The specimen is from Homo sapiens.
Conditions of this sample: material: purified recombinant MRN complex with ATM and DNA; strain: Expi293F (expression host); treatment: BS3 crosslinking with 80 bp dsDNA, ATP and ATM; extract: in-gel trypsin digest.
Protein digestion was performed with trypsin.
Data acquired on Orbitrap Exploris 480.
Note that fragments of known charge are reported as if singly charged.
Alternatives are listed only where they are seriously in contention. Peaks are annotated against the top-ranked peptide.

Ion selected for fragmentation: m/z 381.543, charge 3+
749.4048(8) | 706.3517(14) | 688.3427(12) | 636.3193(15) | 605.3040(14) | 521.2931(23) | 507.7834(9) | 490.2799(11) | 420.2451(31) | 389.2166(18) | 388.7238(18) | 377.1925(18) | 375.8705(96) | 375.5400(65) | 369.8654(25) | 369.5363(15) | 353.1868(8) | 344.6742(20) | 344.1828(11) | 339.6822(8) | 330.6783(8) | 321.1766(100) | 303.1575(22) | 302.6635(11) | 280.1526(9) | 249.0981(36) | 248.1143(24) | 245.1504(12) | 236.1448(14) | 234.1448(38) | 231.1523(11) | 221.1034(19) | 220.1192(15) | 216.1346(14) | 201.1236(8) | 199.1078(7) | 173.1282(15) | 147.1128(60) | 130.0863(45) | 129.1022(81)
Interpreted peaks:
| m/z | ion |
|---|---|
| 147.1128 | y(1) |
| 234.1448 | y(2) |
| 321.1766 | y(3) |
| 420.2451 | y(4) |
| 521.2931 | y(5) |
| 636.3193 | y(6) |
| 749.4048 | y(7) |
| 507.7834 | y(9)++ |
| 129.1022 | y(1)-H2O |
| 130.0863 | y(1)-NH3 |
| 216.1346 | y(2)-H2O |
| 248.1143 | b(2)-H2O |
| 249.0981 | b(2)-NH3 |
| 377.1925 | b(3)-NH3 |
| 490.2799 | b(4)-NH3 |
| 245.1504 | b(4)-H2O++ |
| 605.3040 | b(5)-NH3 |
| 302.6635 | b(5)-H2O++ |
| 303.1575 | b(5)-NH3++ |
| 706.3517 | b(6)-NH3 |
| 353.1868 | b(6)-H2O++ |
| 375.5400 | precursor-H2O+++ |
| 375.8705 | precursor-NH3+++ |
| 173.1282 | int(TV-CO) |
| 201.1236 | int(TV) |
Proposed peptide: QHKLDTVSSK [0.99]
Chemical formula: C48H83N15O17
Calculated mass: 1141.6091 Da
Explained intensity: 79%
Source protein: DNA repair protein RAD50 (RAD50, Q92878)
Taxon: Homo sapiens
Observed mass: 1141.607 Da
Residues the ladder does not order: H2-K3